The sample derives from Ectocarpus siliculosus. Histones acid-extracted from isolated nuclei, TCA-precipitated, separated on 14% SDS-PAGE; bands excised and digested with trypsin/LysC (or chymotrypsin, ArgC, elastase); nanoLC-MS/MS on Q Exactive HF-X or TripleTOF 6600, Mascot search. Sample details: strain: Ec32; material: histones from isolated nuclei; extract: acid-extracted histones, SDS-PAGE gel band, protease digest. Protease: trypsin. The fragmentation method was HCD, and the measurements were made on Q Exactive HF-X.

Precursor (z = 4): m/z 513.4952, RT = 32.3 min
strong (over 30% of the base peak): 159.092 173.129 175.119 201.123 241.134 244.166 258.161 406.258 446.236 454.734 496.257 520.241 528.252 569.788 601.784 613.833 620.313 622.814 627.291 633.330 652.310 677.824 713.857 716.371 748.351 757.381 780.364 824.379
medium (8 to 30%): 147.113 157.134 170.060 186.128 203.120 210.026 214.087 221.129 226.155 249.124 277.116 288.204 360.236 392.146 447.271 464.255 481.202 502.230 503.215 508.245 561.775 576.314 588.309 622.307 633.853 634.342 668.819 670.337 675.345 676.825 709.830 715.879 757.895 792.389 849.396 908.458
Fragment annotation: 175.12 [y(1) +R], 360.24 [y(3) +GK], 447.27 [y(4) +S], 576.31 [y(5) +E], 780.36 [y(7) +GM[Oxidation]], 908.46 [y(8) +K], 454.73 [y(8)++], 528.25 [y(9)++ +M[Oxidation]], 601.78 [y(10)++ +F], 652.31 [y(11)++ +T], 709.83 [y(12)++ +D], 520.24 [b(4)], 633.33 [b(5) +I], 748.35 [b(6) +D], 849.40 [b(7) +T], 716.37 [y(7)-CH4SO], 496.26 [y(9)-CH4SO++], 569.79 [y(10)-CH4SO++], 620.31 [y(11)-CH4SO++], 677.82 [y(12)-CH4SO++], 258.16 [b(2)-H2O], 502.23 [b(4)-H2O], 503.22 [b(4)-NH3], 627.29 [b(10)-H2O++], 392.15 [internal FED]
Top hit: KFEDIDTFM[Oxidation]KGM[Oxidation]ESGKR
Chance of being right: 0.99
Also possible: none
PTMs: oxidation on M9 and oxidation on M12
Organism: Ectocarpus siliculosus
Stretches of unproven order: K1-D4, G11-M12, G15-K16